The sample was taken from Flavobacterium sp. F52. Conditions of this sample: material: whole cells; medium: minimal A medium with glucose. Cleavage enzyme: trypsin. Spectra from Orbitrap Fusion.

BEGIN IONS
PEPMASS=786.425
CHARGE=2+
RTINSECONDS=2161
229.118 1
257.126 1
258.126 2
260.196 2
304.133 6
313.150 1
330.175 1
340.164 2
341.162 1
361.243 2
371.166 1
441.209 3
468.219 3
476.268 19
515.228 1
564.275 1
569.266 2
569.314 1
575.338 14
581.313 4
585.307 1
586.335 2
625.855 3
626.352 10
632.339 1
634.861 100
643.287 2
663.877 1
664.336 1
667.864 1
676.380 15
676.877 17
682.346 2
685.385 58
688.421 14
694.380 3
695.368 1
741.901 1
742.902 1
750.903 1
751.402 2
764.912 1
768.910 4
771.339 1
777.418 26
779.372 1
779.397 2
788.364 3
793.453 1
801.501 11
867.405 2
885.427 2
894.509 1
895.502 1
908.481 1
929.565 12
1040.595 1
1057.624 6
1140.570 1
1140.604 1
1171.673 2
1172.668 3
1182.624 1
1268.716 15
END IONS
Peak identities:
- 260.20: y2
- 304.13: b3
- 313.15: internal TPN
- 361.24: y3
- 371.17: internal NQQ
- 441.21: internal TPNQ
- 468.22: internal PNQQ
- 476.27: y4
- 515.23: b5
- 575.34: y5
- 586.34: y10++
- 625.86: y11-H2O++
- 626.35: y11-NH3++
- 634.86: y11++
- 643.29: b6
- 676.38: y12-H2O++
- 676.88: y12-NH3++
- 685.39: y12++
- 688.42: y6
- 741.90: y13-H2O++
- 750.90: y13++
- 751.40: y13++ isotope
- 771.34: b7
- 777.42: p-H2O++
- 801.50: y7
- 867.41: b8-NH3
- 929.57: y8
- 1040.60: y9-NH3
- 1057.62: y9
- 1171.67: y10
- 1268.72: y11
Top hit: AMTPNQQLLVDTIK [99%]
Modified residues: none
Elemental formula: C68H118N18O22S
Calculated mass: 1570.8389 Da
Intensity explained: 86%
Measured neutral mass: 1570.835 Da
Stretches of unproven order: I13-K14